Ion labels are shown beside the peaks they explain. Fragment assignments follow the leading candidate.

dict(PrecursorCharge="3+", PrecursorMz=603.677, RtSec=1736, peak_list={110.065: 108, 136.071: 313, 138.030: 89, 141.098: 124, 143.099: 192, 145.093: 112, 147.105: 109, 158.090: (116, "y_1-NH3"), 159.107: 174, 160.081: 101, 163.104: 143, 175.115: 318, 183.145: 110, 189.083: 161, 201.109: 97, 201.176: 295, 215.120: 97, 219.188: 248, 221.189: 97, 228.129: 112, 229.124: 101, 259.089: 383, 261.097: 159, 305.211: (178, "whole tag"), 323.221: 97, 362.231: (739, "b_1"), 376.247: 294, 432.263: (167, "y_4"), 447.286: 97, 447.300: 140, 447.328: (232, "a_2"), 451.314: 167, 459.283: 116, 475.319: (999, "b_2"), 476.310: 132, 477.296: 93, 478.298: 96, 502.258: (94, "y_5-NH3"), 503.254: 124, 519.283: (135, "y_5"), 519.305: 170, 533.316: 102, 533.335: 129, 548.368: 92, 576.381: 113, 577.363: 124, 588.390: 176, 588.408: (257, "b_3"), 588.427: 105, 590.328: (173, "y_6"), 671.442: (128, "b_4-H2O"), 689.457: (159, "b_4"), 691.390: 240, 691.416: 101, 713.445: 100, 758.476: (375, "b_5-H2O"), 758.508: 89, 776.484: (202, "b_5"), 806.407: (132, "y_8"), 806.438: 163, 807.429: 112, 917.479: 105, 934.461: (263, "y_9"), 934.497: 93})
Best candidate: [+304.2054]-GILTSVQDTASSVAR
Certainty: 0.99
Molecular formula: C69[13C]7H133N22[15N]O27; Theoretical neutral mass: 1807.9946 Da; Share of listed intensity explained: 38%; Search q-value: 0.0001; From protein: Plastid lipid-associated protein/fibrillin conserved domain-containing protein (Ahy_A04g021162, A0A445DJV5); Location: 244-258; Observed mass: 1808.009 Da

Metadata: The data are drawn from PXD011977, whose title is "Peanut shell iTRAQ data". Sample from Arachis hypogaea. Sample conditions: run type: fraction series; material: shell; extract: high-pH reversed-phase peptide fraction; itraq channels: mixed treatment conditions. The proteins underwent trypsin digestion. The data come from TripleTOF 5600.